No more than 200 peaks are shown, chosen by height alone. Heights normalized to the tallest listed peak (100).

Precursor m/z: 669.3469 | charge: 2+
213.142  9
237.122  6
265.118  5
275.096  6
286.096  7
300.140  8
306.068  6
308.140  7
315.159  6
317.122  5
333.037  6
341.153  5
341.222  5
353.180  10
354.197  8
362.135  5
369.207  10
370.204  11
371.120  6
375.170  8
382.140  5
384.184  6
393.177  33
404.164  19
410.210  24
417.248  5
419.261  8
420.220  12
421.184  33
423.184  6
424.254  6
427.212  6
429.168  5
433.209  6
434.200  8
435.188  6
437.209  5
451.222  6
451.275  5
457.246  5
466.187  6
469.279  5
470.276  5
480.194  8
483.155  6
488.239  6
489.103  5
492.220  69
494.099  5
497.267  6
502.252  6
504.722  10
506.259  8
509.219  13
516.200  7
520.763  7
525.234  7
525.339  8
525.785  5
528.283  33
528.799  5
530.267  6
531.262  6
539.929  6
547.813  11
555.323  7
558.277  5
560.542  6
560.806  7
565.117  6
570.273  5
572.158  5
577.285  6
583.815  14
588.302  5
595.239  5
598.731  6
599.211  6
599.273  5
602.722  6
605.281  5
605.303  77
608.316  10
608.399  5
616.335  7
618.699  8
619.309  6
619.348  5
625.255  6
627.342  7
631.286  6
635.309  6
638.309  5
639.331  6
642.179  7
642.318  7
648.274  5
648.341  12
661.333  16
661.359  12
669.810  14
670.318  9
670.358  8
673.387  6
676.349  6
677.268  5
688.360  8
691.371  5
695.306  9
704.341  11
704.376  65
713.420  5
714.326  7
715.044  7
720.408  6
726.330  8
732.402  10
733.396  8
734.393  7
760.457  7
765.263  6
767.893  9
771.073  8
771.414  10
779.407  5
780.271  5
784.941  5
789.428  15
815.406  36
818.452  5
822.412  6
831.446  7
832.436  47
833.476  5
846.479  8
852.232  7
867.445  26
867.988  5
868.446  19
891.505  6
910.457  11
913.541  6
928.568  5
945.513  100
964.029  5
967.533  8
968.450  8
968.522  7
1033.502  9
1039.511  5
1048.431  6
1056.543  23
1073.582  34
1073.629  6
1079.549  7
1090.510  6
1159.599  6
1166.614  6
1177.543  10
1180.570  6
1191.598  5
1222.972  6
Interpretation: TYQLQVLANC(cam)K (0.99)
Calculated monoisotopic mass: 1336.6809 Da
Intensity explained: 36%
Bonds covered: 8 of 10
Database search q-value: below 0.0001
What each peak is:
| m/z | ion |
|---|---|
| 237.122 | a2 |
| 265.118 | b2 |
| 375.170 | b3-18 |
| 393.177 | b3 |
| 404.164 | y3-17 |
| 421.184 | y3 |
| 469.279 | int QLQV |
| 492.220 | y4 |
| 506.259 | b4 |
| 605.303 | y5 |
| 704.376 | y6 |
| 733.396 | b6 |
| 734.393 | b6 13C |
| 815.406 | y7-17 |
| 832.436 | y7 |
| 846.479 | b7 |
| 945.513 | y8 |
| 1056.543 | y9-17 |
| 1073.582 | y9 |
| 1191.598 | b10 |

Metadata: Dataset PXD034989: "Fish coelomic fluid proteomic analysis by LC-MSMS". Proteins were digested with trypsin. The mass spectrometer was timsTOF Pro.